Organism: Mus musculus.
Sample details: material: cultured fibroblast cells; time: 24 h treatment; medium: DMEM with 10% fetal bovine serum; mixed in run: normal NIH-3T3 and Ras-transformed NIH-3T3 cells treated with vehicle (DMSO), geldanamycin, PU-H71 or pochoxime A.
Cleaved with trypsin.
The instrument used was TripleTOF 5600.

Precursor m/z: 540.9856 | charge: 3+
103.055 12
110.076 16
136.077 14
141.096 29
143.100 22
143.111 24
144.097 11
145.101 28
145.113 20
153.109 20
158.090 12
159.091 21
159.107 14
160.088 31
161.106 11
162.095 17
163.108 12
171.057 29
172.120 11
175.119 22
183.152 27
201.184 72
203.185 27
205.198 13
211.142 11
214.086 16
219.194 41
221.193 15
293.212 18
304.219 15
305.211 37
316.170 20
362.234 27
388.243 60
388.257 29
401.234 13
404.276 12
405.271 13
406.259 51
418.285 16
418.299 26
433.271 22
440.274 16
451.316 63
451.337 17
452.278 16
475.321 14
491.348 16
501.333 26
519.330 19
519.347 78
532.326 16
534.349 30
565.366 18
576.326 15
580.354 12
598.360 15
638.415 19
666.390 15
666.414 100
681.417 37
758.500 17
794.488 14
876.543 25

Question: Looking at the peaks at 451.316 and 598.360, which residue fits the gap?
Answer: gap=147.044; residue=methionine (M) with oxidation; residue mass=147.035

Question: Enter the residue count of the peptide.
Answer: 8 residues long.

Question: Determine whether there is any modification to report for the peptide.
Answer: Yes; an iTRAQ 8-plex tag on the N-terminus, oxidation on M7 and an iTRAQ 8-plex tag on K8.

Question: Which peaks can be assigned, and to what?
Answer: 305.21 [intact tag], 406.26 [b1], 451.32 [y1], 491.35 [a2], 501.33 [b2-H2O], 519.35 [b2], 598.36 [y2], 638.42 [a3], 666.41 [b3], 876.54 [b5]

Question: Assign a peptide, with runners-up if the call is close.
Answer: (itraq8)-TIFPLFM(ox)K(itraq8)
ID confidence: 99%